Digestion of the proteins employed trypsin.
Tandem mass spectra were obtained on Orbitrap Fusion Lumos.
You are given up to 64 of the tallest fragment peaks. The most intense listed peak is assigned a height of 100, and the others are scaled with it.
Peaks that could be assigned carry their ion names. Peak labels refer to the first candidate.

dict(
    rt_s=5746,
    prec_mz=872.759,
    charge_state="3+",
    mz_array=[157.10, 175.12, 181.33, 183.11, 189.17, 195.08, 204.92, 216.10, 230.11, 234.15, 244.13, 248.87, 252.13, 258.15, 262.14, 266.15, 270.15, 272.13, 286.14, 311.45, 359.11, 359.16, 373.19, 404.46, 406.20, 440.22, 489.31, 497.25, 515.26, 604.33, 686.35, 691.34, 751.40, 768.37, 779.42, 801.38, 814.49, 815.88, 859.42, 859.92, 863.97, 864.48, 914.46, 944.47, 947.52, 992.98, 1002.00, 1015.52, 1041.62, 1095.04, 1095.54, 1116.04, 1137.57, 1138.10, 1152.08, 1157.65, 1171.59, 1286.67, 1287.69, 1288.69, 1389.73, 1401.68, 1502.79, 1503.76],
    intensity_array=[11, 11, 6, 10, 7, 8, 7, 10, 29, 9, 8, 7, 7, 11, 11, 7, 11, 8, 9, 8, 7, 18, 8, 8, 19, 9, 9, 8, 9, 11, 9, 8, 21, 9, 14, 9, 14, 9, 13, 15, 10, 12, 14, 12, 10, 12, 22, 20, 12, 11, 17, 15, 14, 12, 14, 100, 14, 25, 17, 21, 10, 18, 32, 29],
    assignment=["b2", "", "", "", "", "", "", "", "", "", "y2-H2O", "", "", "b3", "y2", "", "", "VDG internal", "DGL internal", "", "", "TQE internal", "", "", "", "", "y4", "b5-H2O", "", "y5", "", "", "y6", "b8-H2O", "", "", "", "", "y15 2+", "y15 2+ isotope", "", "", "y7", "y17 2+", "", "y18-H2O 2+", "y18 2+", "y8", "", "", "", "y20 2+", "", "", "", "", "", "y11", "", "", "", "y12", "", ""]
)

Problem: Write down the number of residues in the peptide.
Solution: Number of residues: 24.

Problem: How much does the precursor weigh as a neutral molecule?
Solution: 2615.255 Da, i.e. (m/z − 1.00728) × 3.

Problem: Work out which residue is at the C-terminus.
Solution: It is lysine (K).

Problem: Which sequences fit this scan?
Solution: GVTQEVDGLSQTDGTLTYFDKVDK
Confidence in the match: 99%

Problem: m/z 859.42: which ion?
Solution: The signal at m/z 859.42 is annotated y15 2+: the last 15 residues (SQTDGTLTYFDKVDK), charge 2+.

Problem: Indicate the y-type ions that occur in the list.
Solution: y2, y4, y5, y6, y7, y8, y11, y12, y15, y17, y18 and y20.

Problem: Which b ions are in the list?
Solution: b2 and b3.

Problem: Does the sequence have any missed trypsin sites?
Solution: The sequence shows 1: after K21.